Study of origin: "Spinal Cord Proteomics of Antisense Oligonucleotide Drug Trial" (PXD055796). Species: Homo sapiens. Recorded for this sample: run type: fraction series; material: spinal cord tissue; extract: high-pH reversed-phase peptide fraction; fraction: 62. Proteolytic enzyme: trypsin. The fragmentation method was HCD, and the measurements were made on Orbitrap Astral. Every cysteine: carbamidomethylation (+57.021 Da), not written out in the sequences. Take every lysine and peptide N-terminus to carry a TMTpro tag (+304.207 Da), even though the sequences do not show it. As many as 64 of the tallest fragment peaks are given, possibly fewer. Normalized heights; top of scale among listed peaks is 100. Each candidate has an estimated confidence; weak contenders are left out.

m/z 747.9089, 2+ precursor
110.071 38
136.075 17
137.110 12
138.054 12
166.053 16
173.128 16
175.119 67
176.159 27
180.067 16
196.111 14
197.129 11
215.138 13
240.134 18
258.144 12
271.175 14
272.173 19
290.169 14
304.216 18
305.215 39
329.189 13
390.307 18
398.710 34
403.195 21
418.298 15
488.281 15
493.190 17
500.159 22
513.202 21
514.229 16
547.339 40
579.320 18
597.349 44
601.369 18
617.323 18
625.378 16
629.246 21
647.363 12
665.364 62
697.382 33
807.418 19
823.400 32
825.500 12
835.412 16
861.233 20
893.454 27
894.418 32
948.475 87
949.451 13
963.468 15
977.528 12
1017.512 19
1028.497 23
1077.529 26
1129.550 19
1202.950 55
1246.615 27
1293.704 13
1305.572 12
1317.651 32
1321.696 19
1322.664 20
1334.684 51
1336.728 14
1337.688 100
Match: IEAPDFETLR
Est. probability: 98%
Could also be: none close
Molecular formula: C61[13C]7H108N14[15N]2O21 | Precursor error: -1.2 ppm | Intensity explained: 25% | Backbone bonds with an ion: 5 of 9 | Taxon: Homo sapiens | Precursor neutral mass: 1493.803 Da | Termini: one end was not made by the enzyme | Order taken from the database: A3-D5, E7-L9
Annotated peaks:
948.48	y8
175.12	y1
665.36	y5
547.34	b2
305.22	intact tag
1077.53	y9
390.31	a1
493.19	internal-DFET
418.30	b1
271.18	y2-17
977.53	b6